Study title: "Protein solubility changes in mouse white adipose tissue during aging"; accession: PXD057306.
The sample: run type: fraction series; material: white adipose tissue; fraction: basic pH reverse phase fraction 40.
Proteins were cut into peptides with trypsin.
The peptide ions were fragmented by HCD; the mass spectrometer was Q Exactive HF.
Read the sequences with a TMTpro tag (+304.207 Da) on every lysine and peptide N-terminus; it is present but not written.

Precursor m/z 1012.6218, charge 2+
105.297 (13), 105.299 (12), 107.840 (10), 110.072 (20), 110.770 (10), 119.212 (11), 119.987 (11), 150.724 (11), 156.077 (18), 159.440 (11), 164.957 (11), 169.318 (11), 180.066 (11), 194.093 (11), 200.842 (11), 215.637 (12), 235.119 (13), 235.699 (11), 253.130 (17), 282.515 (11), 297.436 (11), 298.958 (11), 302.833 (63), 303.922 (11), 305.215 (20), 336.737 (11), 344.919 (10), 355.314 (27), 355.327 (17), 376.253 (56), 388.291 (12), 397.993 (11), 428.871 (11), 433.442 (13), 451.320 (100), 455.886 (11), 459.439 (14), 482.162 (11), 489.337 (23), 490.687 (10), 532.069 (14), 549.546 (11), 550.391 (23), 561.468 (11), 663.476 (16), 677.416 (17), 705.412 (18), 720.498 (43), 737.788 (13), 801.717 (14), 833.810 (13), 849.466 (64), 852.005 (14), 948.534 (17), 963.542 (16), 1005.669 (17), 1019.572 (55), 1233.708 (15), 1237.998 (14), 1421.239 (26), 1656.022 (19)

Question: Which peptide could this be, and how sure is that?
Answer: AISESGVALTAGLVK - 99%

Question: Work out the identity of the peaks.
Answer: y1 = 451.320; b6 = 849.466; b1 = 376.253; b8 = 1019.572; y4 = 720.498; y2 = 550.391; b2 = 489.337; tag ion = 305.215; b4 = 705.412; y7 = 1005.669; b7 = 948.534; a4 = 677.416; y3 = 663.476; b10 = 1233.708